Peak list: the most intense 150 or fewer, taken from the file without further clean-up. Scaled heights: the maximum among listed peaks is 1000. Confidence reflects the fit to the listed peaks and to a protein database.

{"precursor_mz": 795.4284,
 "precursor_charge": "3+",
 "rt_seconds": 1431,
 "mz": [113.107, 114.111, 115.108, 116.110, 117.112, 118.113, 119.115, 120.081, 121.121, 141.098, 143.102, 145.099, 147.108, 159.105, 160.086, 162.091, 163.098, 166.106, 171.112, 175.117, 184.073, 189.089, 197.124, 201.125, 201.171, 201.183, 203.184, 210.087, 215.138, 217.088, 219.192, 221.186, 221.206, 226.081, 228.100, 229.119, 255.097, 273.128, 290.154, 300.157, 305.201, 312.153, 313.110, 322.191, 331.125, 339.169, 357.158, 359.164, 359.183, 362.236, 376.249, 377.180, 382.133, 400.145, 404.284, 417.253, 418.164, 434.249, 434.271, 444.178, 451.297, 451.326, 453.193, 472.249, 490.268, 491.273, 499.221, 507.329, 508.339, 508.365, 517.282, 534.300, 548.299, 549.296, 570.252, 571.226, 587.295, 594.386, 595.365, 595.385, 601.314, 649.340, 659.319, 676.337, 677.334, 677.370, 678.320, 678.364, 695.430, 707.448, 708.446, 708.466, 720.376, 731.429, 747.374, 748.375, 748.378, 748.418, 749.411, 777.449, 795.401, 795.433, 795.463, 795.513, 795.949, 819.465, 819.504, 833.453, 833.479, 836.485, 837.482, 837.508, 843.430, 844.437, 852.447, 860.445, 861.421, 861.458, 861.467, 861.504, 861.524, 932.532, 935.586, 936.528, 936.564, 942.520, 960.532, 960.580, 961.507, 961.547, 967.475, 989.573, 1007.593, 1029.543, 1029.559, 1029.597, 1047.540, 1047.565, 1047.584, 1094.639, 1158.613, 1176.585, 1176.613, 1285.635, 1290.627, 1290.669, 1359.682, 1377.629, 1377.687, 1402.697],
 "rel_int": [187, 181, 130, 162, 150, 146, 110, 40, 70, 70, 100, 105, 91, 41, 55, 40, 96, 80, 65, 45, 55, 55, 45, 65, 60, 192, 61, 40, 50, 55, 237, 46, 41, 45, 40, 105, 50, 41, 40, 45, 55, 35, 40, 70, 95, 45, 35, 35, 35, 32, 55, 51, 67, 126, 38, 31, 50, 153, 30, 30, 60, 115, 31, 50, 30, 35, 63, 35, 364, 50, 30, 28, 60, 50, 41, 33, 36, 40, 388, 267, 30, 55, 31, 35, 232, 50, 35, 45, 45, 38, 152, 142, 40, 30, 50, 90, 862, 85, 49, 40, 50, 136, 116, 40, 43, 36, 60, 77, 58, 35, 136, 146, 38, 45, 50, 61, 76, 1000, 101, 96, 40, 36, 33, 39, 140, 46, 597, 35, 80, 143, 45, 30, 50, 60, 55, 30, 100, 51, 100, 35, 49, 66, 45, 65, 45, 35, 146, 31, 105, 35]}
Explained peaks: 451.326 -> y1, 508.339 -> y2, 595.365 -> y3, 708.446 -> y4, 837.508 -> y5, 936.564 -> y6, 1007.593 -> y7, 1094.639 -> y8, 434.249 -> b1, 548.299 -> b2, 677.334 -> b3, 748.378 -> b4, 861.458 -> b5, 960.532 -> b6, 1047.565 -> b7, 1176.613 -> b8, 1290.627 -> b9, 1377.687 -> b10, 819.504 -> y5-H2O, 989.573 -> y7-H2O, 659.319 -> b3-H2O, 844.437 -> b5-NH3, 942.520 -> b6-H2O, 1029.559 -> b7-H2O, 1158.613 -> b8-H2O, 1359.682 -> b10-H2O, 649.340 -> a3, 932.532 -> a6, 795.433 -> parent^3+, 171.112 -> internal AV, 201.125 -> internal LS, 229.119 -> internal VE, 300.157 -> internal AVE, 331.125 -> internal SEN, 113.107 -> tag reporter, 114.111 -> tag reporter, 115.108 -> tag reporter, 116.110 -> tag reporter, 117.112 -> tag reporter, 118.113 -> tag reporter, 119.115 -> tag reporter, 121.121 -> tag reporter
Sequence: [iTRAQ8plex]-ENEAIVSENSAVELSGK[iTRAQ8plex]
Probability correct: 0.99
Monoisotopic mass: 2383.2692 Da; Precursor error: -2.4 ppm; Bond coverage: 16 of 16; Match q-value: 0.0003; From protein: CRISPR-associated protein Cmr4 (TEU_10785, A0A097QWC1); Observed mass: 2383.263 Da

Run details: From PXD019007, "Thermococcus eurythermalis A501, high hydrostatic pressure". In terms of species, the sample is from Thermococcus eurythermalis. Conditions of this sample: strain: A501; material: cells; medium: Thermococcales rich medium; genome: CP008887-CP008888. Protease for the digest: trypsin. The mass spectrometer was TripleTOF 5600.